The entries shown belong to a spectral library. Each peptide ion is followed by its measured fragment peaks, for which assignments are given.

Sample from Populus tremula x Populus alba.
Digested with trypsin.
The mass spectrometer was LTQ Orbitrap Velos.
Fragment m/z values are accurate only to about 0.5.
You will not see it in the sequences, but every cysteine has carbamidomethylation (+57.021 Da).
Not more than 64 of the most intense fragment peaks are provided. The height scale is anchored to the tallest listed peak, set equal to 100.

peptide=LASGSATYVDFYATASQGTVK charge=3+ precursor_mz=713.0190
347.34 1.5
386.27 1.5
390.44 1.5
396.29 2.1 "y8(2+)"
404.23 2.6 "y4"
409.20 5.1
423.52 1.9
441.21 2.3
460.11 1.8
492.28 1.9
494.38 2.1
512.27 11.0
513.23 11.9 "y10(2+)"
543.36 8.0
554.03 4.6
581.29 5.8
582.29 13.2
606.38 4.7
619.30 12.1 "y6"
620.38 5.4 "y6+i"
677.78 15.2
678.56 11.9
681.36 10.2
690.47 18.4 "y7"
694.42 86.4
695.40 100.0
701.00 38.5
703.44 25.6
751.05 16.3 "b15-H2O(2+)"
752.11 3.1
760.34 3.8
791.51 12.4 "y8"
803.16 3.6
804.42 5.0
827.22 3.0
844.32 3.5
845.47 5.2 "y9-NH3"
862.57 4.8 "y9"
893.36 2.7
896.12 7.9
897.16 3.3
906.17 3.2
946.59 3.1 "b19(2+)"
965.63 2.5 "b10"
968.21 14.1 "y19-H2O(2+)"
969.13 4.5
977.21 8.3 "y19(2+)"
978.12 5.1
987.34 4.8
1018.23 2.6
1022.55 1.6
1036.59 1.4
1039.49 1.8
1094.65 1.3
1095.68 1.5
1108.79 1.2
1112.66 3.1 "b11"
1113.63 2.3 "b11+i"
1154.89 1.2
1166.71 1.2
1193.50 1.2
1203.59 1.2
1257.79 1.3
1347.74 1.2
Chance of being right: 99%

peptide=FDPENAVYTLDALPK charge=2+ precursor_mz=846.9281
412.23 3.5
489.20 4.2 "b4"
499.03 3.4
511.21 10.5
543.40 4.0 "y5"
544.35 3.4
586.71 4.2
606.18 5.6
640.90 6.1
654.50 5.8
657.27 6.8 "b6-NH3"
658.31 8.3
674.17 14.9 "b6"
716.07 100.0 "y13(2+)"
717.05 15.3
756.33 19.9 "b7-NH3"
757.43 21.4 "y7"
773.46 24.1 "b7"
775.71 12.6
792.36 14.1
793.48 12.2
811.76 11.6
814.63 11.9
866.19 4.0
899.83 4.6
901.50 4.8
907.55 4.7
920.56 57.1 "y8"
921.61 27.2 "y8+i"
922.75 9.4
936.53 6.8 "b8"
956.62 6.4
957.94 6.5
983.95 6.7
1002.31 7.2
1009.32 6.3
1018.79 8.6
1019.69 31.2 "y9"
1020.71 19.2 "y9+i"
1021.90 7.5
1072.30 4.8
1080.03 8.8
1081.98 5.6
1090.81 9.5 "y10"
1091.77 6.3 "y10+i"
1113.76 7.0
1123.27 7.0
1142.03 3.3
1150.36 5.8
1157.81 4.1
1187.83 3.4
1190.76 5.5
1195.02 3.8
1204.21 3.5
1205.72 4.2
1206.88 3.7
1265.79 3.8 "b11"
1268.83 3.6
1275.73 3.9
1285.83 3.4
1336.71 3.3 "b12"
1431.77 4.2 "b13-H2O"
1449.79 9.3 "b13"
1450.89 6.8 "b13+i"
Chance of being right: 99%

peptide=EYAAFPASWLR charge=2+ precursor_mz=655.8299
231.15 2.4
253.10 2.5
259.15 2.6
268.11 3.2
275.20 6.9 "b2-H2O"
288.25 3.2 "y2"
292.20 2.4
327.32 3.2
329.22 2.4
344.17 2.8
346.18 10.4 "b3-H2O"
354.19 4.2
364.22 3.8 "b3"
385.18 5.6
405.19 4.8
417.15 32.1 "b4-H2O"
431.12 20.4
435.25 7.6 "b4"
438.58 8.8
439.55 5.0
468.42 58.4
474.36 6.4 "y3"
516.40 18.3
526.03 34.1
537.39 17.7
542.07 11.2
544.23 22.0
564.33 22.9 "b5-H2O"
582.25 22.7 "b5"
619.11 14.8
632.69 14.1
633.99 14.9
637.16 63.4
638.11 56.6
643.26 20.2
646.08 59.6
647.04 25.9
714.09 10.1
719.73 9.0
729.47 100.0 "y6"
730.44 32.9 "y6+i"
736.26 7.5
765.55 17.1
766.51 9.4
772.46 9.0
787.31 6.8
811.04 9.5
826.68 7.8
827.66 7.0
867.59 9.3
874.82 8.1
875.61 36.6
876.55 26.3
877.49 13.3
879.74 6.6
927.77 9.0
928.62 6.4
947.73 8.1 "y8"
987.59 3.6
1018.74 7.8 "y9"
1019.69 9.2
1039.65 4.1
1062.66 4.2
1097.71 2.4
Chance of being right: 99%

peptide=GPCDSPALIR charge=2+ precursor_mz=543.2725
175.02 8.2 "y1"
187.12 28.3
202.10 6.6
215.05 23.6
216.11 5.3
224.04 4.3
260.25 5.1
285.14 4.2 "y5(2+)"
287.20 4.2 "a3"
288.24 15.1 "y2"
315.08 21.1 "b3"
330.14 10.2
339.15 6.5
341.20 5.5
342.31 12.7
343.22 4.8
373.10 9.6
401.38 9.4 "y3"
407.22 29.4
408.22 10.3
430.20 22.6 "b4"
435.84 19.9
466.37 30.5 "y8(2+)"
498.21 18.5
499.10 26.8 "b5-H2O"
506.34 18.2
507.02 22.0
514.96 93.5 "y9(2+)"
515.99 17.7
517.01 25.3
569.37 78.7 "y5"
570.33 93.7
571.30 27.0
572.30 5.5
639.51 3.8 "y6-NH3"
641.34 29.1
642.54 6.3
656.45 66.3 "y6"
657.43 27.0 "y6+i"
661.33 5.8
667.27 5.6 "b7-H2O"
678.30 6.0
753.39 11.5
754.44 7.0
755.42 25.6
756.43 15.0
757.51 4.9
771.46 68.1 "y7"
772.45 23.0 "y7+i"
798.48 9.9 "b8"
808.45 6.7
852.55 5.0
853.51 14.3
854.45 7.4
870.42 100.0
871.44 40.8
872.55 16.5
911.51 11.1 "b9"
921.47 8.6
931.50 35.3 "y8"
932.50 12.6 "y8+i"
938.55 10.0
980.54 10.4
981.56 7.3
Chance of being right: 99%